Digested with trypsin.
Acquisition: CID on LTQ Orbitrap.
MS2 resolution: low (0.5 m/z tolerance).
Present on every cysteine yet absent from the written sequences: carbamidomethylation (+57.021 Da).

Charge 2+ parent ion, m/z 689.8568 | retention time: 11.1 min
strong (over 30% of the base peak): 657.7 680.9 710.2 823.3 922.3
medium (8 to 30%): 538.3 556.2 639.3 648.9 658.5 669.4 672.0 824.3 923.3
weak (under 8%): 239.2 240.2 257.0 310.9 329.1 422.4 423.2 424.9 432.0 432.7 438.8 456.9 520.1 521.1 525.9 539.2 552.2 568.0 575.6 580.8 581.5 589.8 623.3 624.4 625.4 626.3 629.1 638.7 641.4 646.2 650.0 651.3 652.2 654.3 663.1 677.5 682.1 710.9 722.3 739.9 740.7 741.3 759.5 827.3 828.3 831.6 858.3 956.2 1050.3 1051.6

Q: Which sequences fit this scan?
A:
  EAQKVLASEM[Oxidation]TR (very strong, 99%)

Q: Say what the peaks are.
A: 329.1 b3; 423.2 y3; 525.9 y9 2+; 538.3 b5-H2O; 552.2 y4; 556.2 b5; 589.8 y10 2+; 625.4 y11 2+; 639.3 y5; 651.3 b6-H2O; 669.4 b6; 680.9 prec-H2O 2+; 710.2 y6; 722.3 b7-H2O; 823.3 y7; 824.3 y7 isotope; 922.3 y8; 923.3 y8 isotope

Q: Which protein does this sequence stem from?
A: Tyrosine--tRNA ligase (tyrS, A0A2T5IPC6), residues 293 to 304.

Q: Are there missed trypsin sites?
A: 1 altogether: after K4.

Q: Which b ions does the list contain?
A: b3, b5 and b6.

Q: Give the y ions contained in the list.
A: y3, y4, y5, y6, y7, y8, y9, y10 and y11.